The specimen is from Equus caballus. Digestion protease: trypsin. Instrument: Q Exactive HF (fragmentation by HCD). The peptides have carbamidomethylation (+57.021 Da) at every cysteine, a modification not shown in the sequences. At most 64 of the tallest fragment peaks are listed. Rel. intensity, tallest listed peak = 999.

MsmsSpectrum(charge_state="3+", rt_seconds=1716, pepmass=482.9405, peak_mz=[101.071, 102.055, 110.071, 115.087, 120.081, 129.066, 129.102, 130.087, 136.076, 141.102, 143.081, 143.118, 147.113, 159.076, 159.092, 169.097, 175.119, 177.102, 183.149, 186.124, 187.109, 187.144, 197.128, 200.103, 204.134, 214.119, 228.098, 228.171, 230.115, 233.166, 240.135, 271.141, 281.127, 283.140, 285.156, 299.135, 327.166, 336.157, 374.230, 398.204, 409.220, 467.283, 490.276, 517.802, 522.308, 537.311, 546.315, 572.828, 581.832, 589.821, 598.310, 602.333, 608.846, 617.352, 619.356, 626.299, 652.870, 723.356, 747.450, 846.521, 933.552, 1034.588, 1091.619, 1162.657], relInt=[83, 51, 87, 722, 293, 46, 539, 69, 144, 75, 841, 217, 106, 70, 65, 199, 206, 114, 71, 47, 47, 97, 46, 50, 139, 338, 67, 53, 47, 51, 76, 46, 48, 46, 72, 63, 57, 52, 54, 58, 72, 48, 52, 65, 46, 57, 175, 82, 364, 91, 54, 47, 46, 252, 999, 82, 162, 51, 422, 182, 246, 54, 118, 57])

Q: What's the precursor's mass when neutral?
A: With 1.00728 as the proton mass, (m/z − 1.00728) × 3 = 1445.800 Da.

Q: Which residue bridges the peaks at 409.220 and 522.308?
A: The gap equals 113.088 and corresponds to leucine or isoleucine (L/I), which has a residue mass of 113.084.

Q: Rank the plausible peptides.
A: AAAAAGTSVKPIFSR (confidence 99%)

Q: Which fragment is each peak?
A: 175.119 is y1; 409.220 is y3; 522.308 is y4; 619.356 is y5; 747.450 is y6; 374.230 is y6++; 846.521 is y7; 933.552 is y8; 467.283 is y8++; 517.802 is y9++; 1091.619 is y10; 546.315 is y10++; 1162.657 is y11; 581.832 is y11++; 617.352 is y12++; 652.870 is y13++; 143.081 is b2; 214.119 is b3; 285.156 is b4; 602.333 is y5-NH3; 537.311 is y10-H2O++; 572.828 is y11-H2O++; 115.087 is a2; 186.124 is a3; 101.071 is AG-CO internal; 129.066 is AG internal; 159.076 is GT internal; 169.097 is SV-H2O internal; 187.109 is SV internal; 200.103 is AAG internal; 228.171 is VK internal; 230.115 is AGT internal; 271.141 is AAAG internal; 120.081 is immonium F

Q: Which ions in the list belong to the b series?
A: b2, b3 and b4.

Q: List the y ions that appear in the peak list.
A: y1, y3, y4, y5, y6, y7, y8, y9, y10, y11, y12 and y13.

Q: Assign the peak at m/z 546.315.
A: The peak at m/z 546.315 is assigned to y10++, which represents the last 10 residues (GTSVKPIFSR), charge 2+.

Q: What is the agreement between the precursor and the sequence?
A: The calculated m/z is 482.9403, so the error is +0.4 ppm.